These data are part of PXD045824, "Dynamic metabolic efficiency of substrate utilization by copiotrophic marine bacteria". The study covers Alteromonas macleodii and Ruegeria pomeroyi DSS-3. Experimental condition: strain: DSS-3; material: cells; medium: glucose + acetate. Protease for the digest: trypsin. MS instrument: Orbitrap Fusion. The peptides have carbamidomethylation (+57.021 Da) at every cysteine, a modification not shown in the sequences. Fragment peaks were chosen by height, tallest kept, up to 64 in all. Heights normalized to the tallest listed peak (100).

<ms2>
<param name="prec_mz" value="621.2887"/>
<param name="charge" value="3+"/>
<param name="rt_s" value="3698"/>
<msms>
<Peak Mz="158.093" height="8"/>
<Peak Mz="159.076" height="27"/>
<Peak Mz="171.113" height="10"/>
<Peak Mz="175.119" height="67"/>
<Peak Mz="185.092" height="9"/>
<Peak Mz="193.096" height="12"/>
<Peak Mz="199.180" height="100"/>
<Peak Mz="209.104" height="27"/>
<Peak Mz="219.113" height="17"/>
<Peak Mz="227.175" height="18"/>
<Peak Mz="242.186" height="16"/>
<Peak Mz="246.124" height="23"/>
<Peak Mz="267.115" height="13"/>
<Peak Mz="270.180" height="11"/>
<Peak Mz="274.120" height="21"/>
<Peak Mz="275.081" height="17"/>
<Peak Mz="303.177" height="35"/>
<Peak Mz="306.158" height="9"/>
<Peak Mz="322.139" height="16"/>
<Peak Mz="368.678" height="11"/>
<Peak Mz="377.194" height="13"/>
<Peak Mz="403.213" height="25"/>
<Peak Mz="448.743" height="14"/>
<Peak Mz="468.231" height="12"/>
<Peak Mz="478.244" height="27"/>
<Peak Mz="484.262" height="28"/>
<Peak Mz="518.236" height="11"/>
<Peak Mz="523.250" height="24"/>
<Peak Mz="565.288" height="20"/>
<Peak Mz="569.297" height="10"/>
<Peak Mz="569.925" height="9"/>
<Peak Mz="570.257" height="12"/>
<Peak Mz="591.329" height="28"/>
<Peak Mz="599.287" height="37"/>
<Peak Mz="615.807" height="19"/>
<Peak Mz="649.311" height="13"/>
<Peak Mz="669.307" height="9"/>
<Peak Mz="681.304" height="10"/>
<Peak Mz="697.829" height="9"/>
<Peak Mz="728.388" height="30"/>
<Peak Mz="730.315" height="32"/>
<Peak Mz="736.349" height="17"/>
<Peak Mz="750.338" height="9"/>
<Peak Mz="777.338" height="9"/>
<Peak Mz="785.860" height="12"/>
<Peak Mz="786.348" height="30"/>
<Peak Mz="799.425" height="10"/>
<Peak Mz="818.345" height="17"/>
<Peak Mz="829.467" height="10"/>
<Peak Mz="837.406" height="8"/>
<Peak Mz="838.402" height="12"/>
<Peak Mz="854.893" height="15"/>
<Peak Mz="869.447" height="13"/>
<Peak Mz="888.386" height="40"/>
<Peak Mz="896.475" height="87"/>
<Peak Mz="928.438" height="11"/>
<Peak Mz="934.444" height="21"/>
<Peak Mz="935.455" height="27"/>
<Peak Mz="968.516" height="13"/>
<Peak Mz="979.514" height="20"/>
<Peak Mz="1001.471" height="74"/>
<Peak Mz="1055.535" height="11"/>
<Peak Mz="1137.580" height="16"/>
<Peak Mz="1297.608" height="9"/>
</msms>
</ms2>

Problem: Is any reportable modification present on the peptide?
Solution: Yes, specifically oxidation on M9.

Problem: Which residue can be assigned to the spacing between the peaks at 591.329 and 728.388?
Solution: The observed gap, 137.059, agrees with the residue mass of histidine (H), 137.059.

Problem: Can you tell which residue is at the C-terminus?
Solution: R, that is, arginine.

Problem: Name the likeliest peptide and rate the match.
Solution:
* IIGGCCGTM[+15.9949]PAHLTAMR (0.99)

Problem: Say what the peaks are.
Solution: a2 (199.180); y8 (896.475); y1 (175.119); y15-64^2 (786.348); y6 (728.388); y5 (591.329); y4 (478.244); y9-64 (979.514); b2 (227.175); y15^2 (818.345); GGC internal (275.081); y11-64 (1137.580); y8^2 (448.743); y12-64^2 (649.311); y3 (377.194); y7 (799.425); y12^2 (681.304); y12-64 (1297.608); y2 (306.158); y1-17 (158.093)

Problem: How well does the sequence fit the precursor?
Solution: Calc. m/z 621.2895, error -1.3 ppm.